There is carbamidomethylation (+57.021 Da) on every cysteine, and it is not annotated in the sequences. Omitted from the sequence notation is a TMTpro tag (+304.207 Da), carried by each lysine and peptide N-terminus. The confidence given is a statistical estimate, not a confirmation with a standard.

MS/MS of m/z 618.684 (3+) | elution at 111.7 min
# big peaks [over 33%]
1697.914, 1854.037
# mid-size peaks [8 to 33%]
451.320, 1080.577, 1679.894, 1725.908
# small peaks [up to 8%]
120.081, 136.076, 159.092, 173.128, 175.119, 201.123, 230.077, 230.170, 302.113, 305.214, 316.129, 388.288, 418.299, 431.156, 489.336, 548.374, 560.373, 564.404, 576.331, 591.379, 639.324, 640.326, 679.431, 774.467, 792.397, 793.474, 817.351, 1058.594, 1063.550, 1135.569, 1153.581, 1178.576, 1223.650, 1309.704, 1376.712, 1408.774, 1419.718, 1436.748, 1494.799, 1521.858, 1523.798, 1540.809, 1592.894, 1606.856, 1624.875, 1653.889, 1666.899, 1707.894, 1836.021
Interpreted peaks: y1 +R = 175.119, y10 = 1058.594, y14 = 1436.748, b1 +L = 418.299, b2 +A = 489.336, b3 +A = 560.373, b10 = 1309.704, b11 +V = 1408.774, b12 +L = 1521.858, b13 +A = 1592.894, y11-NH3 = 1178.576, y12-NH3^2 = 639.324, y14-NH3 = 1419.718, parent = 1854.037, whole tag = 305.214
Potential peptides:
1. LAAVDATVNQVLASR with a sodium ion in place of a proton (+21.982 Da); the site is not settled - moderate, 75%
Neutral mass: 1853.030 Da

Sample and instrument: The analysed material came from Mus musculus. The sample: material: chondrocytes; extract: total protein (unenriched); fraction: 01. Peptides were generated by digestion with trypsin. Spectrometer: Orbitrap Fusion Lumos.